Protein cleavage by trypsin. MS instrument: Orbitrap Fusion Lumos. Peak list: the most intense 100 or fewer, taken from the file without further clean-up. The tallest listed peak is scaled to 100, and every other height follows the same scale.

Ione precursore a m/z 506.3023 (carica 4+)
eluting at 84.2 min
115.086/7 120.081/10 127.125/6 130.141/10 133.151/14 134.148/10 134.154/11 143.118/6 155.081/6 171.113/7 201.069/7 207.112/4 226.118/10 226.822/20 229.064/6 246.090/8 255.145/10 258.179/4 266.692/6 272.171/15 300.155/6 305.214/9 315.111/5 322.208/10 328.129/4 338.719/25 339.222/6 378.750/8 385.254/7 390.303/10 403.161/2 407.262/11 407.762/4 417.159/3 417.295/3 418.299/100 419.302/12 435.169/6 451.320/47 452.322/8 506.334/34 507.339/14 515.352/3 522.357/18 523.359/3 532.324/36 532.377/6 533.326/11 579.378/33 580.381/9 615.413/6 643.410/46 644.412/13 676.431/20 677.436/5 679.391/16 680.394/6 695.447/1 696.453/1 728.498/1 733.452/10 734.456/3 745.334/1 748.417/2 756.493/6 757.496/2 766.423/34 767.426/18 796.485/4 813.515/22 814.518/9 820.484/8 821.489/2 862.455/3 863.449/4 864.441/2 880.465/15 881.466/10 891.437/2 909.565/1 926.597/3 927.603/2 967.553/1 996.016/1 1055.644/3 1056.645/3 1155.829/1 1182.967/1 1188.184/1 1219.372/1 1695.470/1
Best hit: [TMTpro]-LPQLGIEFSGPGAK[TMTpro]
Confidence: 99%
Mass error: -0.3 ppm
Matched intensity: 59%
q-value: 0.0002
Neutral mass: 2021.180 Da
Fragment ions: 451.320 is y1 | 522.357 is y2 | 579.378 is y3 | 676.431 is y4 | 338.719 is y4²⁺ | 733.452 is y5 | 820.484 is y6 | 967.553 is y7 | 418.299 is b1 | 515.352 is b2 | 643.410 is b3 | 756.493 is b4 | 813.515 is b5 | 926.597 is b6 | 1055.644 is b7 | 796.485 is b5-NH3 | 909.565 is b6-NH3 | 390.303 is a1 | 615.413 is a3 | 728.498 is a4 | 143.118 is LG-CO internal | 155.081 is GP internal | 171.113 is LG internal | 226.118 is PQ internal | 300.155 is GIE internal | 120.081 is immonium F | 305.214 is whole tag | 127.125 is tag reporter | 130.141 is tag reporter | 133.151 is tag reporter | 134.148 is tag reporter | 134.154 is tag reporter | 339.222 is y4²⁺ M+1 | 419.302 is b1 M+1 | 452.322 is y1 M+1 | 523.359 is y2 M+1 | 580.381 is y3 M+1 | 644.412 is b3 M+1 | 677.436 is y4 M+1 | 734.456 is y5 M+1 | 757.496 is b4 M+1 | 814.518 is b5 M+1 | 821.489 is y6 M+1 | 927.603 is b6 M+1 | 1056.645 is b7 M+1